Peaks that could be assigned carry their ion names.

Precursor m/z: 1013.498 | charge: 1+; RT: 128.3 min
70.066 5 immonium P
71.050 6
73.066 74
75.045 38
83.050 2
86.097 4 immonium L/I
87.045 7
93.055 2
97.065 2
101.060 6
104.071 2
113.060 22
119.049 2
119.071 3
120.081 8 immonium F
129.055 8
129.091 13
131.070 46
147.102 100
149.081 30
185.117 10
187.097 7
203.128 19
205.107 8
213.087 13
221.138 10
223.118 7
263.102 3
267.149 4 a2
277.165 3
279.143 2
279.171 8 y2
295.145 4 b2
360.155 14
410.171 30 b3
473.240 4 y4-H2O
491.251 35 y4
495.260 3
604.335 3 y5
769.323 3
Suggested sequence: FFDLPDFL
ID confidence: 98%
Calculated mass: 1012.4906 Da | Share of listed intensity explained: 18% | Backbone bonds with an ion: 4 of 7 | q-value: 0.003 | From protein: FGGY carbohydrate kinase domain-containing protein (FGGY, Q96C11) | Location: 168-175 | Taxon: Homo sapiens | Order not shown by the fragments: P5-D6, F7-L8

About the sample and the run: Source species: Homo sapiens. No enzymatic digestion preceded the measurement of these peptides. The instrument was Q Exactive, and the fragmentation method was HCD.